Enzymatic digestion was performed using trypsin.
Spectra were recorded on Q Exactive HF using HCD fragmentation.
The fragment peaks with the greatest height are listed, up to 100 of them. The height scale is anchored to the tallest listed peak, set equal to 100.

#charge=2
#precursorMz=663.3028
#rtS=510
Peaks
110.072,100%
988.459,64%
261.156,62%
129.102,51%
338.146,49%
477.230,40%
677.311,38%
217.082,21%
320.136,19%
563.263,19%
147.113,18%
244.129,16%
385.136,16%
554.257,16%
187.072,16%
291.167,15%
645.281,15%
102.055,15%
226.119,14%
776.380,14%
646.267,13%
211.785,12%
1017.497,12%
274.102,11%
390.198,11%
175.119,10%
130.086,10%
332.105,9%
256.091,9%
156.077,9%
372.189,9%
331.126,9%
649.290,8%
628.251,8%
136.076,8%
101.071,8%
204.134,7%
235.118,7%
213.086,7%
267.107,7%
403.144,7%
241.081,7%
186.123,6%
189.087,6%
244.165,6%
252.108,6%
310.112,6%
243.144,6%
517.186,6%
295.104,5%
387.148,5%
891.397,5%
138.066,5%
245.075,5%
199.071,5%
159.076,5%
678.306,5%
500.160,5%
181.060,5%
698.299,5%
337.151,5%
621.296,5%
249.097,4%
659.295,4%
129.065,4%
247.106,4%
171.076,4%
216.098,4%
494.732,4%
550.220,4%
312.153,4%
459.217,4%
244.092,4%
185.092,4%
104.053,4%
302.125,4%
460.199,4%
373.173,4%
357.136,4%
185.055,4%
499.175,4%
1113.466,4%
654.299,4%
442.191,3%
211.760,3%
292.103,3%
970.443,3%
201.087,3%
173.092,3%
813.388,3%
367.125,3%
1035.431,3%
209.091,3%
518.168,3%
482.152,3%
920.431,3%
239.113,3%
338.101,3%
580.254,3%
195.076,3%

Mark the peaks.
{"y1": 147.113, "y2": 204.134, "y3": 291.167, "y6": 580.254, "y7": 677.311, "y8": 776.380, "y9": 891.397, "y10": 988.459, "y10++": 494.732, "y11++": 563.263, "b2": 201.087, "b3": 338.146, "b5": 550.220, "b6": 649.290, "b10": 1035.431, "y1-H2O": 129.102, "y1-NH3": 130.086, "y2-H2O": 186.123, "y7-H2O": 659.295, "y10-H2O": 970.443, "y11-H2O++": 554.257, "b3-H2O": 320.136, "a2": 173.092, "a6": 621.296, "prec-H2O++": 654.299, "int PDV": 312.153, "int PSSD": 387.148, "immonium E": 102.055, "immonium H": 110.072}

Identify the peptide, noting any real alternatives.
AEHPDVPSSDSGK
Probability correct: 99%
Lower-ranked matches: none

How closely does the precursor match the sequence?
We calculate m/z 663.3020, so the error is +1.1 ppm.

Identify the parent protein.
Biotin--protein ligase (BPL1, P48445), residues 178 to 190.

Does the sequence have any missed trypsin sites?
No.